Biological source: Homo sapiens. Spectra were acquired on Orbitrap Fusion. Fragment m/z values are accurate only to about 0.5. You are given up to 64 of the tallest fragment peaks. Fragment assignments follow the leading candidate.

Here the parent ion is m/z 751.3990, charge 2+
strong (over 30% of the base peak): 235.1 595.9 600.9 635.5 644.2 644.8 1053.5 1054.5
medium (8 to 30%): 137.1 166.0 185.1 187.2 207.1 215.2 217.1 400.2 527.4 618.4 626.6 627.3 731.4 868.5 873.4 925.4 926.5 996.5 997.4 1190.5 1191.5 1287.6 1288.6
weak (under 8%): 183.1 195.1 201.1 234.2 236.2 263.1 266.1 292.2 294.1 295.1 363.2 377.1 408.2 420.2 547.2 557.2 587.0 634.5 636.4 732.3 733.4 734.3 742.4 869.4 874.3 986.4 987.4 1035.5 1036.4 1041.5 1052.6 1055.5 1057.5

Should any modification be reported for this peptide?
Yes. Modification list: a heavy SILAC label on R14.

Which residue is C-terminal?
Arginine (R)

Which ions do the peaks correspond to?
185.1 y1+
187.2 a2+
215.2 b2+
294.1 b3-H2O+
400.2 y3+
527.4 y10++
547.2 y4+
595.9 y11++
618.4 y5+
635.5 y12-H2O++
644.2 y12++
731.4 y6+
732.3 y6+ M+1
742.4 parent-H2O++
868.5 y7+
869.4 y7+ M+1
925.4 y8+
926.5 y8+ M+1
996.5 y9+
997.4 y9+ M+1
1035.5 y10-H2O+
1053.5 y10+
1054.5 y10+ M+1
1190.5 y11+
1191.5 y11+ M+1
1287.6 y12+
1288.6 y12+ M+1

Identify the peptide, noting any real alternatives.
TLPHGAGHLAFSQR(+10), probability 99%

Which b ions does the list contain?
b2.

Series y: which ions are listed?
y1, y3, y4, y5, y6, y7, y8, y9, y10, y11 and y12.

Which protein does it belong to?
WD repeat-containing protein 46 (WDR46, O15213), residues 399 to 412.

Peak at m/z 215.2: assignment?
Identity of m/z 215.2: b2+ - the first 2 residues (TL), charge 1+.